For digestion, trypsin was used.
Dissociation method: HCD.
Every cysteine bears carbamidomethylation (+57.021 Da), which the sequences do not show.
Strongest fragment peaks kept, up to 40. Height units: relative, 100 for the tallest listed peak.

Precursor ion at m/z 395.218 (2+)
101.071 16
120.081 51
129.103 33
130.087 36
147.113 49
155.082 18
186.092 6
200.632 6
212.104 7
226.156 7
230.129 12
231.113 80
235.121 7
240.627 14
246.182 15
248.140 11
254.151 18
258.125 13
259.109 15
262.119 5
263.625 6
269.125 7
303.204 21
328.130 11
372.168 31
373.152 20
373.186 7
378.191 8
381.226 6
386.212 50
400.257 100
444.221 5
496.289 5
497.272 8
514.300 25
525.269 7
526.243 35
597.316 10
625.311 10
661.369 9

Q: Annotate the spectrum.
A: 147.113 -> y1 +K, 246.182 -> y2 +V, 303.204 -> y3 +G, 400.257 -> y4 +P, 200.632 -> y4++, 514.300 -> y5 +N, 661.369 -> y6 +F, 129.103 -> y1-H2O, 130.087 -> y1-NH3, 497.272 -> y5-NH3, 258.125 -> b2-H2O, 259.109 -> b2-NH3, 372.168 -> b3-H2O, 373.152 -> b3-NH3, 526.243 -> b5-H2O, 625.311 -> b6-H2O, 101.071 -> a1, 248.140 -> a2, 386.212 -> precursor-H2O++, 155.082 -> internal-PG, 212.104 -> internal-NP, 254.151 -> internal-PGV, 262.119 -> internal-FN, 269.125 -> internal-NPG, 120.081 -> imm(F)

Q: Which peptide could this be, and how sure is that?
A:
#1 QFNPGVK 0.99

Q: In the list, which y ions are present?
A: y1, y2, y3, y4, y5 and y6.